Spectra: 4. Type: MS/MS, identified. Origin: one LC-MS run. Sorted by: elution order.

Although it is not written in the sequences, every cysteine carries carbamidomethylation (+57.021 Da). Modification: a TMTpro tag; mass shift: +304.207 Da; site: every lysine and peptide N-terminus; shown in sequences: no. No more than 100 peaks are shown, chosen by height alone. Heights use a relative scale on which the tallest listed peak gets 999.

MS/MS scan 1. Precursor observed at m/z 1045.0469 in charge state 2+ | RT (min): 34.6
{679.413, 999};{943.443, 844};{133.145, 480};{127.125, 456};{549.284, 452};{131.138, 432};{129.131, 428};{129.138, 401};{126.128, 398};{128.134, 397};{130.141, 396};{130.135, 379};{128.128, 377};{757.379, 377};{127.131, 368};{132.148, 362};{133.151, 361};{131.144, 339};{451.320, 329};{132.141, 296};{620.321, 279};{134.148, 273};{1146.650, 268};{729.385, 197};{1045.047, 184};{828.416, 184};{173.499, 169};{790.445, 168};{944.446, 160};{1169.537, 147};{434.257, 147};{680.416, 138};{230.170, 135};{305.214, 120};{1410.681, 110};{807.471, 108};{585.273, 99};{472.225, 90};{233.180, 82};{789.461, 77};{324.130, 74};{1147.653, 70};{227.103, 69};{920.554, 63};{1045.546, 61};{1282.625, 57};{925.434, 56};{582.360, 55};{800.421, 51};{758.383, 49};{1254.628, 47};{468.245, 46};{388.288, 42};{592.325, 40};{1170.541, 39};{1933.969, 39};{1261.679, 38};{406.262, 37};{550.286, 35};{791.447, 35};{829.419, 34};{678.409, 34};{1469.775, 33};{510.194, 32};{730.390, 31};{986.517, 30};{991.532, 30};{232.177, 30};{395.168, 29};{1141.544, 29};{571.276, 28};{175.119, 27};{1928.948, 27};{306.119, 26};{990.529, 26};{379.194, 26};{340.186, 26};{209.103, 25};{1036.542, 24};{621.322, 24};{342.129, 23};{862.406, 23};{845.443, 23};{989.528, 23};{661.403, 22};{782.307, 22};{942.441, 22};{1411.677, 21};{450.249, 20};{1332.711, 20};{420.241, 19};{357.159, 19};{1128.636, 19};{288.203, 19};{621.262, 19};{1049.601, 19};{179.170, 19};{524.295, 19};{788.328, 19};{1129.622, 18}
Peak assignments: y1 at 451.320, y2 at 582.360, y3 at 679.413, y4 at 807.471, y5 at 920.554, y6 at 1049.601, y7 at 1146.650, y8 at 1261.679, y9 at 1332.711, y10 at 1469.775, b1 at 434.257, b2 at 549.284, b3 at 620.321, b4 at 757.379, b5 at 828.416, b6 at 943.443, b6^2 at 472.225, b8 at 1169.537, b8^2 at 585.273, b9 at 1282.625, b10 at 1410.681, y3-18 at 661.403, y4-18 at 789.461, y4-17 at 790.445, y7-18 at 1128.636, y7-17 at 1129.622, b6-18 at 925.434, a1 at 406.262, a3 at 592.325, a4 at 729.385, a5 at 800.421, a8 at 1141.544, a9 at 1254.628, precursor-17^2 at 1036.542, precursor^2 at 1045.047, int AH at 209.103, int PE at 227.103, int DAH at 324.130, int PEI at 340.186, int DPE at 342.129, int QPM at 357.159, int DAHA at 395.168, int PEIQ at 468.245, tag ion at 305.214, reporter ion at 126.128, reporter ion at 127.125, reporter ion at 127.131, reporter ion at 128.128, reporter ion at 128.134, reporter ion at 129.131, reporter ion at 129.138, reporter ion at 130.135, reporter ion at 130.141, reporter ion at 131.138, reporter ion at 131.144, reporter ion at 132.141, reporter ion at 132.148, reporter ion at 133.145, reporter ion at 133.151, reporter ion at 134.148, b2 iso1 at 550.286, b3 iso1 at 621.322, y3 iso1 at 680.416, a4 iso1 at 730.390, b4 iso1 at 758.383, y4-17 iso1 at 791.447, b5 iso1 at 829.419, b6 iso1 at 944.446, precursor^2 iso1 at 1045.546, y7 iso1 at 1147.653, b8 iso1 at 1170.541, b10 iso1 at 1411.677
Matches:
* EDAHADPEIQPMK, probability 0.99
Mods: only the fixed ones
Precursor error: -0.7 ppm
Bonds covered: 12 of 12

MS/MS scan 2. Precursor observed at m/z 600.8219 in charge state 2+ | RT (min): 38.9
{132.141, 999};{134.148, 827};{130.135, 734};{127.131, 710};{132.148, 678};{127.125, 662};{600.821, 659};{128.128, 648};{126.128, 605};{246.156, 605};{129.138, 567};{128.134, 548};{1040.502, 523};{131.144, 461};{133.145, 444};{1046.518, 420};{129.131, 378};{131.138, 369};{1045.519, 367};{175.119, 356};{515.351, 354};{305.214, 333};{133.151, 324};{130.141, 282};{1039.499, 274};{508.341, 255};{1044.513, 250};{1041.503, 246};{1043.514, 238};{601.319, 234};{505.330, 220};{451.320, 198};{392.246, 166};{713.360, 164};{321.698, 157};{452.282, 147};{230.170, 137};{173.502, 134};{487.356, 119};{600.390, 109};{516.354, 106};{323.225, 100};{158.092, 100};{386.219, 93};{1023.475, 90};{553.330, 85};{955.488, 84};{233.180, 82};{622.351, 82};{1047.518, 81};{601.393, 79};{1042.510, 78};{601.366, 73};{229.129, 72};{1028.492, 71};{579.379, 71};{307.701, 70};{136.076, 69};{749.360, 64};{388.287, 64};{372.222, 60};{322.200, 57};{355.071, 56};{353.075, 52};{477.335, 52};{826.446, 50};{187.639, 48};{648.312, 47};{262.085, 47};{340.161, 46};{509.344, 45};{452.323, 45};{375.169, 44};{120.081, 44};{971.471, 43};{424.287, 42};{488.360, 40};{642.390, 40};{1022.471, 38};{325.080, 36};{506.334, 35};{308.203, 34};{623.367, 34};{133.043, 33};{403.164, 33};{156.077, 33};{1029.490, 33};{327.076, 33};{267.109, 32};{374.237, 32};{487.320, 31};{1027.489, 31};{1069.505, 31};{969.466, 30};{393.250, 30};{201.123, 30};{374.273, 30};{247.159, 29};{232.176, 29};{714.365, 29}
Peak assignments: y1 at 175.119, y2 at 246.156, y5 at 648.312, y6 at 749.360, b1 at 452.282, b2 at 553.330, b3 at 713.360, b4 at 826.446, b5 at 955.488, y1-17 at 158.092, y2-17 at 229.129, a1 at 424.287, precursor^2 at 600.821, int TCI at 375.169, int CIE at 403.164, Imm-F at 120.081, Imm-C(cam) at 133.043, tag ion at 305.214, reporter ion at 126.128, reporter ion at 127.125, reporter ion at 127.131, reporter ion at 128.128, reporter ion at 128.134, reporter ion at 129.131, reporter ion at 129.138, reporter ion at 130.135, reporter ion at 130.141, reporter ion at 131.138, reporter ion at 131.144, reporter ion at 132.141, reporter ion at 132.148, reporter ion at 133.145, reporter ion at 133.151, reporter ion at 134.148, y2 iso1 at 247.159, precursor^2 iso1 at 601.319, b3 iso1 at 714.365
Matches:
* FTCIEAR, probability 0.99
Mods: only the fixed ones
Precursor error: -0.1 ppm
Bonds covered: 6 of 6

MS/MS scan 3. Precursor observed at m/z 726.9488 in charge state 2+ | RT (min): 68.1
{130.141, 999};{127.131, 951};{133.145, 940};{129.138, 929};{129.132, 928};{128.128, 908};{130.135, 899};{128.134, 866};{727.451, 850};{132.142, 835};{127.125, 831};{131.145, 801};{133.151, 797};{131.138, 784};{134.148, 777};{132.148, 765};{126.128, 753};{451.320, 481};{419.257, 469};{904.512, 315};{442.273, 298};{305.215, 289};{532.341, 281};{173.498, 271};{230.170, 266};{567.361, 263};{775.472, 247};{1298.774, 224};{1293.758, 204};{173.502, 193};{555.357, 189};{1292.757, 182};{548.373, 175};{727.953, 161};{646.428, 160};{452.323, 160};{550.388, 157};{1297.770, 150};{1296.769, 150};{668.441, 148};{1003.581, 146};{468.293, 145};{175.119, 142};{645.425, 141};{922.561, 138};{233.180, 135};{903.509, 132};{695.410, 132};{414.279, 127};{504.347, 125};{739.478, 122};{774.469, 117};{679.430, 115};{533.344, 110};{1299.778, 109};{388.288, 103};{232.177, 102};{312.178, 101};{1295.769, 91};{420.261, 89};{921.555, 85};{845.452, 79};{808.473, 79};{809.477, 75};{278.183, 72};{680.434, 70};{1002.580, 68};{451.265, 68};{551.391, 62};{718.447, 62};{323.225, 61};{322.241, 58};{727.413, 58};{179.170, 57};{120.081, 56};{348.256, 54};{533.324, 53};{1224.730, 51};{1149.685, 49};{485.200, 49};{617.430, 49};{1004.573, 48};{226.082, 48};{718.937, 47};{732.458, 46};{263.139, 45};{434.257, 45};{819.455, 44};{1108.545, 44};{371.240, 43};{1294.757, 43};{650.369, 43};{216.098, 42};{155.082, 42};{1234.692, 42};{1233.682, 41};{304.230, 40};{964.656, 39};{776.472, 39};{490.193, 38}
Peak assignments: y1 at 451.320, y2 at 550.388, y3 at 679.430, y4 at 808.473, y5 at 921.555, b1 at 419.257, b2 at 532.341, b3 at 645.425, b4 at 774.469, b5 at 903.509, b6 at 1002.580, a2 at 504.347, a3 at 617.430, tag ion at 305.215, reporter ion at 126.128, reporter ion at 127.125, reporter ion at 127.131, reporter ion at 128.128, reporter ion at 128.134, reporter ion at 129.132, reporter ion at 129.138, reporter ion at 130.135, reporter ion at 130.141, reporter ion at 131.138, reporter ion at 131.145, reporter ion at 132.142, reporter ion at 132.148, reporter ion at 133.145, reporter ion at 133.151, reporter ion at 134.148, b1 iso1 at 420.261, y1 iso1 at 452.323, b2 iso1 at 533.344, y2 iso1 at 551.391, y3 iso1 at 680.434, y4 iso1 at 809.477
Matches:
* NILEEVK, probability 0.98
Mods: only the fixed ones
Precursor error: -1.0 ppm
Bonds covered: 6 of 6
Protein match: Ribosomal protein S6 kinase beta-1 (Rps6kb1, P67999)

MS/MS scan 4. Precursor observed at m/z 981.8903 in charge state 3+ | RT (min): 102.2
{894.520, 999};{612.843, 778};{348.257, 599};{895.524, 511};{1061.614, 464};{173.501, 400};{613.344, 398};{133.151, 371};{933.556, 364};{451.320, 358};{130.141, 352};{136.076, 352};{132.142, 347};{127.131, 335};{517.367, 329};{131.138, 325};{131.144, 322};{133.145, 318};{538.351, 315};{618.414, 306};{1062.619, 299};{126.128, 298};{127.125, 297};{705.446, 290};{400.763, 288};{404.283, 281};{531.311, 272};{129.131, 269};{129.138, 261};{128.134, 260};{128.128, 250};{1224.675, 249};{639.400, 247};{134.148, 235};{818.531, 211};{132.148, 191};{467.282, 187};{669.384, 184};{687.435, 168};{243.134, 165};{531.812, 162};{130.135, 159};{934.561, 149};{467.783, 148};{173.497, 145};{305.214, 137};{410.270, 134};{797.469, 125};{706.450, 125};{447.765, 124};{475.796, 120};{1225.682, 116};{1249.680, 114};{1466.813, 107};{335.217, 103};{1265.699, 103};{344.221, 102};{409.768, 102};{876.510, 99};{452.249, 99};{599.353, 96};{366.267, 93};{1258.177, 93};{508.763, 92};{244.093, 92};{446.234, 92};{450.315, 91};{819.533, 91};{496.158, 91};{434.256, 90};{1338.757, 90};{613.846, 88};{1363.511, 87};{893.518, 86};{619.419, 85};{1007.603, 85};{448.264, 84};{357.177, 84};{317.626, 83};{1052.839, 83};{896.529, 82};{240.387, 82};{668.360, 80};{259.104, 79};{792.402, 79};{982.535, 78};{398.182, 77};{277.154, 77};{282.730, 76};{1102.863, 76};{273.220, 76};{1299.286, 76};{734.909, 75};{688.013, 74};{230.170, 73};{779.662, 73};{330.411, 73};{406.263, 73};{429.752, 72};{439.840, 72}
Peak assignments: y1 at 451.320, y2 at 538.351, y3 at 639.400, y5 at 797.469, y6 at 894.520, y6^2 at 447.765, y7 at 1007.603, y10 at 1265.699, b1 at 404.283, b2 at 517.367, b3 at 618.414, b4 at 705.446, b5 at 818.531, b6 at 933.556, b7 at 1061.614, b8 at 1224.675, b10 at 1466.813, y6-18 at 876.510, b4-18 at 687.435, int LE at 243.134, int DQ at 244.093, int GNS at 259.104, int YL at 277.154, int LDQ at 357.177, Imm-Y at 136.076, tag ion at 305.214, reporter ion at 126.128, reporter ion at 127.125, reporter ion at 127.131, reporter ion at 128.128, reporter ion at 128.134, reporter ion at 129.131, reporter ion at 129.138, reporter ion at 130.135, reporter ion at 130.141, reporter ion at 131.138, reporter ion at 131.144, reporter ion at 132.142, reporter ion at 132.148, reporter ion at 133.145, reporter ion at 133.151, reporter ion at 134.148, y6^2 iso1 at 448.264, b3 iso1 at 619.419, b4 iso1 at 706.450, b5 iso1 at 819.533, y6 iso1 at 895.524, y6 iso2 at 896.529, b6 iso1 at 934.561, b7 iso1 at 1062.619, b8 iso1 at 1225.682
Matches:
* VLTSLDQYLELVGNSLPGTTSK, probability 0.99
Mods: only the fixed ones
Precursor error: +1.0 ppm
Bonds covered: 16 of 21
Protein match: Protein Niban 2 (Niban2, B4F7E8)

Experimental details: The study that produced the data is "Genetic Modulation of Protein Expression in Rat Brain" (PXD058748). Species sampled: Rattus norvegicus. Conditions of this sample: material: whole brain. Proteolytic enzyme: trypsin. The spectra come from Orbitrap Fusion, and fragmentation was by HCD.